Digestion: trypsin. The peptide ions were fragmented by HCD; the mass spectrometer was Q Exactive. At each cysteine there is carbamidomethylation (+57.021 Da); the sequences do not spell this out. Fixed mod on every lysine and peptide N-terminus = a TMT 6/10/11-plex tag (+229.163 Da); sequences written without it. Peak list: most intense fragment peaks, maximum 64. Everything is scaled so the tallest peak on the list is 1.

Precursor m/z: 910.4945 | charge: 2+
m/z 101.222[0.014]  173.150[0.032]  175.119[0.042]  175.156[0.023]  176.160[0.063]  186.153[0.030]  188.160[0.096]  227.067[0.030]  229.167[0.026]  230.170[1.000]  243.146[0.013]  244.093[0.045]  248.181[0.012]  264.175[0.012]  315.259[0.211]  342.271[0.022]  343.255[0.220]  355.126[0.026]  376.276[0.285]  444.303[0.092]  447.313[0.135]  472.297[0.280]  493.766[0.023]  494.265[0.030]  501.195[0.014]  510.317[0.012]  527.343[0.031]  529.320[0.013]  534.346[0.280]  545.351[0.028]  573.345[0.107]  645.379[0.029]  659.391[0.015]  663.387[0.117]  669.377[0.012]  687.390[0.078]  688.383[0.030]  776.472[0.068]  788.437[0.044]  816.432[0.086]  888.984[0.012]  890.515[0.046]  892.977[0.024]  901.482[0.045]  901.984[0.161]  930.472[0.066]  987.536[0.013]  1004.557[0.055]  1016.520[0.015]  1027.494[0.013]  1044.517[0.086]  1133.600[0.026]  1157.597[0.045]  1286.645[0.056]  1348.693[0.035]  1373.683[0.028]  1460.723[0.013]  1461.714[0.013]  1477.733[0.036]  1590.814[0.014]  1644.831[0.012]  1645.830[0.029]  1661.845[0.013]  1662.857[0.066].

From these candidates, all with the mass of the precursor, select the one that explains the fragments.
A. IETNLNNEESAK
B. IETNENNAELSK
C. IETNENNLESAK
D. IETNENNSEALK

C; IETNENNLESAK.

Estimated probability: 0.99
Peak assignments:
mz,ion
376.276,y1
447.313,y2
534.346,y3
663.387,y4
776.472,y5
890.515,y6
1004.557,y7
1133.600,y8
1348.693,y10
1477.733,y11
343.255,b1
472.297,b2
573.345,b3
687.390,b4
816.432,b5
930.472,b6
1044.517,b7
1157.597,b8
1286.645,b9
1373.683,b10
645.379,y4-18
987.536,y7-17
494.265,y7-17^2
669.377,b4-18
1027.494,b7-17
315.259,a1
444.303,a2
545.351,a3
659.391,a4
788.437,a5
1016.520,a7
901.482,parent-18^2
901.984,parent-17^2
244.093,int. NE
230.170,tag ion